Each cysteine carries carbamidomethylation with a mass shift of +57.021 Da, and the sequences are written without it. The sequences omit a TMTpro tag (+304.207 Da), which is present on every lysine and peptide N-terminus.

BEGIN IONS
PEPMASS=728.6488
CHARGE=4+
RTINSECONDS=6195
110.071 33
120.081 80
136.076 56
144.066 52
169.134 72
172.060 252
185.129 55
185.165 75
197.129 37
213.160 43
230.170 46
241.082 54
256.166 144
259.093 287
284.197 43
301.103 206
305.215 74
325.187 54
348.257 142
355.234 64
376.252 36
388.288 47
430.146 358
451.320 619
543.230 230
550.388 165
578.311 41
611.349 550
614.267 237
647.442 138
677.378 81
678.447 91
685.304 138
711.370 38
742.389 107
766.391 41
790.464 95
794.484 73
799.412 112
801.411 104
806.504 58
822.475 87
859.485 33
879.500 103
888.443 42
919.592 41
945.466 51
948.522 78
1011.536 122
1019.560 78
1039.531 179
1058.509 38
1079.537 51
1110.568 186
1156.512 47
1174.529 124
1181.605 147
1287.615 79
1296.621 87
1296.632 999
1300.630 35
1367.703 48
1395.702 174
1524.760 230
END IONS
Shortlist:
1) DGTVLCELINSLYPEGQAPVK - high, 90%
Mods: only the fixed ones; Monoisotopic mass: 2910.5658 Da; Precursor error: +0.1 ppm; Share of listed intensity explained: 16%; Cleavages seen: 7 of 20; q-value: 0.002; Source protein: Transgelin-2 (Tagln2, Q5XFX0); Protein positions: 58-78; Organism: Rattus norvegicus; Precursor neutral mass: 2910.566 Da; Stretches of unproven order: D1-T3, C6-E7, L8-A18
Peak annotations: Imm-Y = 136.076 | intact tag = 305.215 | y1 = 451.320 | y2 = 550.388 | b3 = 578.311 | y3 = 647.442 | b4 = 677.378 | b5 = 790.464 | b7 = 1079.537

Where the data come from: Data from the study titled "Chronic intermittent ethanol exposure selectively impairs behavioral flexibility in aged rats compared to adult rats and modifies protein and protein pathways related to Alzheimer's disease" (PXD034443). Organism of origin: Rattus norvegicus. Experimental condition: material: hippocampus; time: aged (70 weeks old at start); tmt mix: ethanol gavage and water gavage rats; fraction: 11. Digest: trypsin. The mass spectrometer used for acquisition was Q Exactive HF.